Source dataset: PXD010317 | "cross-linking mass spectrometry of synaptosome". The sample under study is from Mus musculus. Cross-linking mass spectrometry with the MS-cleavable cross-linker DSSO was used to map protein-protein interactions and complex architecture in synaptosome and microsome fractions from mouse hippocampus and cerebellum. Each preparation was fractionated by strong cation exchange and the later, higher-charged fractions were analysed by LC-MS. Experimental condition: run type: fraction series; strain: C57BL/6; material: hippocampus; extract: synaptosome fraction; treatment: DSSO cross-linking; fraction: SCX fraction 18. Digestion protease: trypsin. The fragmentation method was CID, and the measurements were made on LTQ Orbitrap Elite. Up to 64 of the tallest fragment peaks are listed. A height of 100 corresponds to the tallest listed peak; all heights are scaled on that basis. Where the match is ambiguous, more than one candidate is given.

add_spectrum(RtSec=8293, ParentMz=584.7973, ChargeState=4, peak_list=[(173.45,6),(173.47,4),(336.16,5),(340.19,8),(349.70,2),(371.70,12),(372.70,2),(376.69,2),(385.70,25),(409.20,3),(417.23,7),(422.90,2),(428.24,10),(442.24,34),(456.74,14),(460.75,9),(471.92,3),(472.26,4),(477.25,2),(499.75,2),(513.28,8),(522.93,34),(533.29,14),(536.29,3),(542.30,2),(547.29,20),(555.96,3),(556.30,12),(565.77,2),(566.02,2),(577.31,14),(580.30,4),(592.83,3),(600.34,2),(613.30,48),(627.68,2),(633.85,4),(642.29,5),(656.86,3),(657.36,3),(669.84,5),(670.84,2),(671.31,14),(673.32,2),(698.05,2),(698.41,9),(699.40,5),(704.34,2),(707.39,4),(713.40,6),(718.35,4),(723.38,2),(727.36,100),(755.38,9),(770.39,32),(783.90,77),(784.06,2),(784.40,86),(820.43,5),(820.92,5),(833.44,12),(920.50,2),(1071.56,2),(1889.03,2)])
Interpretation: KPVADC[Carbamidomethyl]VIS[Formyl]IPSFFTDAERR
Confidence: tentative, 40%
Observed mass: 2335.160 Da
Explained peaks:
336.16,b6 2+
376.69,b7-H2O 2+
385.70,b7 2+
409.20,y10 3+
442.24,b8 2+
499.75,b9 2+
522.93,y13 3+
547.29,b10-H2O 2+
555.96,y14 3+
556.30,b10 2+
613.30,y10 2+
642.29,internal PVADC[Carbamidomethyl]V
669.84,y11 2+
671.31,b6
704.34,y18 3+
718.35,y12-H2O 2+
727.36,y12 2+
770.39,b7
783.90,y13 2+
784.40,y13 2+ iso1